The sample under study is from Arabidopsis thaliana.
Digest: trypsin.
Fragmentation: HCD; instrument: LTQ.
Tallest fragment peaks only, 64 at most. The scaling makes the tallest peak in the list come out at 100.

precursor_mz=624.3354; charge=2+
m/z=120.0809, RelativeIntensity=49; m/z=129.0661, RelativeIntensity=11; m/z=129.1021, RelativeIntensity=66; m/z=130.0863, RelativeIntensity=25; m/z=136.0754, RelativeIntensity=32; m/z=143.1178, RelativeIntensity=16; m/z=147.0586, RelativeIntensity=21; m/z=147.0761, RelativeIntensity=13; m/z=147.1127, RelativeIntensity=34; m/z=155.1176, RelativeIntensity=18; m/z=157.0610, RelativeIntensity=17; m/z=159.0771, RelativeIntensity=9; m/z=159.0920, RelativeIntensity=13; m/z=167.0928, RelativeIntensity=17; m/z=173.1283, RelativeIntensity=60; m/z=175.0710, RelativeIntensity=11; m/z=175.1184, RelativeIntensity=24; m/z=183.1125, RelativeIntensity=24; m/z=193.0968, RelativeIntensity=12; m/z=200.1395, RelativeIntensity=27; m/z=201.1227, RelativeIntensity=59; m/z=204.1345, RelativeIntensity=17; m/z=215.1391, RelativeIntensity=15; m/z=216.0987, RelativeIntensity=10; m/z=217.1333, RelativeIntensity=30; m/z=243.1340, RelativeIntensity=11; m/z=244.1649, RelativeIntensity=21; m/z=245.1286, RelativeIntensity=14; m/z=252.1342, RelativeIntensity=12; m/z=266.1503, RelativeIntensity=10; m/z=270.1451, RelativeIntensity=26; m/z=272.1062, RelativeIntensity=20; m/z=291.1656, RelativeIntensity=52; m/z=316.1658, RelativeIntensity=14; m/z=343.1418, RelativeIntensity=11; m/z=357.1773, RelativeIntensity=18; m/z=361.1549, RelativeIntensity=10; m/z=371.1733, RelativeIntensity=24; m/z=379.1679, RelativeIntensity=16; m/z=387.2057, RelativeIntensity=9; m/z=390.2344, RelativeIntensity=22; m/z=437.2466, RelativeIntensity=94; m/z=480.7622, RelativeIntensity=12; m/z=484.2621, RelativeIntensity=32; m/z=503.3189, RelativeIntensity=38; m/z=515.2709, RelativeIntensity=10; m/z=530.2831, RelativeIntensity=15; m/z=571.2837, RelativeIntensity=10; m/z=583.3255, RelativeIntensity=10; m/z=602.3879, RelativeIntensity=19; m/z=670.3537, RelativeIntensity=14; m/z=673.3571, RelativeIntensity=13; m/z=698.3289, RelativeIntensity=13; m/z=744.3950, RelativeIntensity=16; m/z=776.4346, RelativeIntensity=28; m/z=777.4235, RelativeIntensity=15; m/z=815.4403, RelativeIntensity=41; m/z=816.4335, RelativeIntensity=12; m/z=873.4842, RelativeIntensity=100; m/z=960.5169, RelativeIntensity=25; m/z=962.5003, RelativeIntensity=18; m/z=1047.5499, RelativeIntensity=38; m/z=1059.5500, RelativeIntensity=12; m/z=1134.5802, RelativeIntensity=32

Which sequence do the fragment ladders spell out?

The neutral mass calculated from the precursor m/z 624.3354 and charge 2+ is 1246.656 Da.

Stepping through the y ions from the C-terminus, beginning from water plus a proton (19.018):
y1 147.1127: +128.0949 = K
y2 204.1345: +57.0218 = G
y3 291.1656: +87.0311 = S
y4 390.2344: +99.0688 = V
y5 503.3189: +113.0845 = L/I
y6 602.3879: +99.0690 = V
y 776.4346: +174.0467 = maybe S + S
y 873.4842: +97.0496 = P
y 960.5169: +87.0327 = S
y 1047.5499: +87.0330 = S
y 1134.5802: +87.0303 = S
Subtract the last y ion from the whole peptide (MH+): 113.08 = L/I

So far the sequence reads LSSSP[gap 174.0467]VLVSGK, with masses in place of the unread parts. L stands for leucine or isoleucine, which have the same mass.

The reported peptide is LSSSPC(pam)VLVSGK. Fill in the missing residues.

C(pam) accounts for the 174.0467 gap (calc. 174.046).
The whole peptide comes to 1246.659 Da, against 1246.656 measured.

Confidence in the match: highly likely, 90%
Fragment assignments: 129.1021 = y1-H2O+, 130.0863 = y1-NH3+, 147.0761 = int. SS-CO, 147.1127 = y1+, 157.0610 = int. SS-H2O, 173.1283 = a2+, 175.0710 = int. SS, 183.1125 = b2-H2O+, 201.1227 = b2+, 204.1345 = y2+, 270.1451 = b3-H2O+, 272.1062 = int. PC(pam), 291.1656 = y3+, 357.1773 = b4-H2O+, 371.1733 = int. PC(pam)V, 387.2057 = int. C(pam)VL, 390.2344 = y4+, 437.2466 = y8++, 480.7622 = y9++, 484.2621 = int. PC(pam)VL, 503.3189 = y5+, 515.2709 = y10-H2O++, 583.3255 = int. PC(pam)VLV, 602.3879 = y6+, 776.4346 = y7+, 873.4842 = y8+, 960.5169 = y9+, 1047.5499 = y10+, 1134.5802 = y11+